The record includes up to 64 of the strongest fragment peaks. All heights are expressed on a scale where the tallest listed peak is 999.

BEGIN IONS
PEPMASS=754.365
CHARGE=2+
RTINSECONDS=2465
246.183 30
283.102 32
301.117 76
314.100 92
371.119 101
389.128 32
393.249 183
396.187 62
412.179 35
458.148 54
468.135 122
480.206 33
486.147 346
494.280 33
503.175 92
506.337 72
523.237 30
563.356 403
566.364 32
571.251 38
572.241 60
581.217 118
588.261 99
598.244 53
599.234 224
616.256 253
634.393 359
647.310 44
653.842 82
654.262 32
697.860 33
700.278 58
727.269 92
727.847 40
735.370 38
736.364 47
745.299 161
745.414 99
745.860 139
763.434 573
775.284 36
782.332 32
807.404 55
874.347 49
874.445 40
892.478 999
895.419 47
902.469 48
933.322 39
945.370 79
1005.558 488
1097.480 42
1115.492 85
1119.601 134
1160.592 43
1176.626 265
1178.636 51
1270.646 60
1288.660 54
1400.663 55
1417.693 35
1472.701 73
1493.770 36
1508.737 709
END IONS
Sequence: N(+0.98)SEGNLEEAGLFVK, firm
PTMs: deamidation on N1
Chemical formula: C65H102N16O25
Monoisotopic mass: 1506.7202 Da
Cleavages seen: 10 of 13
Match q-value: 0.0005
Protein: Large ribosomal subunit protein uL22 (rplV, A5FMZ5)
Location: 79-92
Organism: Flavobacterium johnsoniae
Stretches of unproven order: N1-E3, V13-K14
Peaks accounted for:
- y8, 892.48
- y7, 763.43
- y9, 1005.56
- y5, 563.36
- y6, 634.39
- b5-NH3, 486.15
- y11, 1176.63
- b6, 616.26
- b6-NH3, 599.23
- y3, 393.25
- b7, 745.30
- prec-NH3++, 745.86
- y10, 1119.60
- b4-H2O, 371.12
- y7-H2O, 745.41
- a6, 588.26
- b3-H2O, 314.10
- b5, 503.18
- b11, 1115.49
- b9, 945.37
- int EGN, 301.12
- y4, 506.34
- y12-NH3, 1288.66
- b6-H2O, 598.24
- b8, 874.35
- b11-H2O, 1097.48
- y9-H2O++, 494.28
- int EGN-H2O, 283.10
- b4, 389.13
- y2, 246.18

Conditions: The origin of the sample is Flavobacterium johnsoniae. Protease: trypsin. MS/MS acquired on timsTOF Pro.